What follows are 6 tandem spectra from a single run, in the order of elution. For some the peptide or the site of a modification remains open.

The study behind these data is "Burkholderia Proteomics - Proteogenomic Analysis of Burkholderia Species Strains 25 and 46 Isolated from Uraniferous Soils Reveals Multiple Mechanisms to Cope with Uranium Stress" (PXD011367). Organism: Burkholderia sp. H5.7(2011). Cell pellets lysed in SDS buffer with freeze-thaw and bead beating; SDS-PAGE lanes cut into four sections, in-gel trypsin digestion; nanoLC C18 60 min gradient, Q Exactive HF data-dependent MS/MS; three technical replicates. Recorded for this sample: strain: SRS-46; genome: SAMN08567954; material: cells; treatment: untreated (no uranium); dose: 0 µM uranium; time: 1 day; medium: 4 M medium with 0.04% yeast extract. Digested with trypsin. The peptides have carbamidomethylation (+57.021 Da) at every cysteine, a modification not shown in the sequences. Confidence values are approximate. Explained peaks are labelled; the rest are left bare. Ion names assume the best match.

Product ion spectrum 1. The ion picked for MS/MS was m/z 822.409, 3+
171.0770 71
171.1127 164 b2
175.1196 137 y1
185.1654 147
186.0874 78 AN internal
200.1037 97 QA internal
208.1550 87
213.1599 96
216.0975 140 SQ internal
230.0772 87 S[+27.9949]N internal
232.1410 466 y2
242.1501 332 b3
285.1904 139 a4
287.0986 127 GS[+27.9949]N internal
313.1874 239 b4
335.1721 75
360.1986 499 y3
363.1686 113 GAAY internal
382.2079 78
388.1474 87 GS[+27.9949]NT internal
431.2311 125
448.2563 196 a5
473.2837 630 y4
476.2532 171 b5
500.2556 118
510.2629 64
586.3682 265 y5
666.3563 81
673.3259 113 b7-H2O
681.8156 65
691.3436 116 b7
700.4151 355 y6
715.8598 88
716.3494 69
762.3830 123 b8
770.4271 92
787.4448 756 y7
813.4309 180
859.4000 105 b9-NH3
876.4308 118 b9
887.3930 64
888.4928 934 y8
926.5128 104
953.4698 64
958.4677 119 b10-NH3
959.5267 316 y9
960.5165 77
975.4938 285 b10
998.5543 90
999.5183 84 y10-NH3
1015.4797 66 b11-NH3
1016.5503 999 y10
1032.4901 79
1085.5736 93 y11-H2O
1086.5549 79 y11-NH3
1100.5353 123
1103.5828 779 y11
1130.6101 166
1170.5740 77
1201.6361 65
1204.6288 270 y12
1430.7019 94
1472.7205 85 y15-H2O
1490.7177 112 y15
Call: LGAAYSQANVGS[+27.9949]NTSGATSNLLQGR 85%

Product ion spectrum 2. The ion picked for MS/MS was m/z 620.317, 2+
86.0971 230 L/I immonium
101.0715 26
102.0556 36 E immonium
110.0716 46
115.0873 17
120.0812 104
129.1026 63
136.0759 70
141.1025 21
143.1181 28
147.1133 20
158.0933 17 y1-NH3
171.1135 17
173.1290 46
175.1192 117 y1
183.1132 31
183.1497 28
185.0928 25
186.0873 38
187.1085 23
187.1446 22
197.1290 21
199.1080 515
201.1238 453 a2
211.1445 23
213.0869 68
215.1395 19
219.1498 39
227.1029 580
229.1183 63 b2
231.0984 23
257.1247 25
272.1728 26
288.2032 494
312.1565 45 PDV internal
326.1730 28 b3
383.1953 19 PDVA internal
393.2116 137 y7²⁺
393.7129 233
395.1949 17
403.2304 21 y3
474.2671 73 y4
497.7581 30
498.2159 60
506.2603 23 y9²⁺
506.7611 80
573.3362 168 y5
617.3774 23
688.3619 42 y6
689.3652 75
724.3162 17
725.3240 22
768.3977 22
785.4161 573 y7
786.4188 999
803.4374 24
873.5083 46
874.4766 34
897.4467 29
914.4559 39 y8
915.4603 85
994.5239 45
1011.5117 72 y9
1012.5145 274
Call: DLPEPDVAD[+14.0157]VR 70%

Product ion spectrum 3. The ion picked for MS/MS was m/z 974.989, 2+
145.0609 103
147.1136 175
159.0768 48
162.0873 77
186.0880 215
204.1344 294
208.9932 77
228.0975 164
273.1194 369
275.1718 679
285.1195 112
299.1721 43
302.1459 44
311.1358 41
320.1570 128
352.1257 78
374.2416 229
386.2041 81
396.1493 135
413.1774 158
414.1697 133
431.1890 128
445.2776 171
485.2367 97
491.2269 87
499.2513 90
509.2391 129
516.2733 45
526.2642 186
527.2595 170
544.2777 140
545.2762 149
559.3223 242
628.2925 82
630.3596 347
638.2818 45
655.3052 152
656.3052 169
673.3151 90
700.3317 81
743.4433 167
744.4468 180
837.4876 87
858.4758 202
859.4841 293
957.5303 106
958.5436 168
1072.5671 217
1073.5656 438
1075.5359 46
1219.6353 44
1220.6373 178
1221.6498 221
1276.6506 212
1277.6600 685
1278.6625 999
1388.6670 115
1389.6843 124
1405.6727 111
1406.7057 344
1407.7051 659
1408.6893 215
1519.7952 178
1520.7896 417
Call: no peptide assigned

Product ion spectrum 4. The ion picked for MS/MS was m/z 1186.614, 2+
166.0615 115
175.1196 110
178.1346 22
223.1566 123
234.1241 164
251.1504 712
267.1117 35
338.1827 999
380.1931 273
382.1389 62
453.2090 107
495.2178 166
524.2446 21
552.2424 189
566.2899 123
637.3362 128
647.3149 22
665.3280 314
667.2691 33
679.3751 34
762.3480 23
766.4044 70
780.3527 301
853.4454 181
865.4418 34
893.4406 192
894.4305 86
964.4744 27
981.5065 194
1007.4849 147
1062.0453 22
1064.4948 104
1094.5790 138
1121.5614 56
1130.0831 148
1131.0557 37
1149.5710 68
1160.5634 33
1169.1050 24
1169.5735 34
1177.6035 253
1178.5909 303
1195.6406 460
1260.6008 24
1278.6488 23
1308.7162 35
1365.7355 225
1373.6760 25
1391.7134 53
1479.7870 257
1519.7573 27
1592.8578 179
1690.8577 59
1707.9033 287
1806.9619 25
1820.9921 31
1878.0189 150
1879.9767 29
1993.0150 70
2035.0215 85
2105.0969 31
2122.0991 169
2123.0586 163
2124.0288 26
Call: unassigned

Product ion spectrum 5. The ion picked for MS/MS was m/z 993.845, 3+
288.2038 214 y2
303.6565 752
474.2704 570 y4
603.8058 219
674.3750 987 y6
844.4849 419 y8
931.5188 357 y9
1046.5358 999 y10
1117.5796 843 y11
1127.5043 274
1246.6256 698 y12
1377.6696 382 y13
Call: AALDSIAYQSLDVLAAMEADSGISIGELR 90%

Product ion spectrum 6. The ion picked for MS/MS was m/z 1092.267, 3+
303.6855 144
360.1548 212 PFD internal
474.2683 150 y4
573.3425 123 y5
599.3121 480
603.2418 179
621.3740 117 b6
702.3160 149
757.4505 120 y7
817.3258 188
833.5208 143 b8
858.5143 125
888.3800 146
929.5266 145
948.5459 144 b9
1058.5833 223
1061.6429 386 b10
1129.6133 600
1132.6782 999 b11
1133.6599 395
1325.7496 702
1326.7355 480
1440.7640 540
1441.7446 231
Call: TGVLLHLVDLAPFDESVDPVAEAKAIVGELR at M+1 90%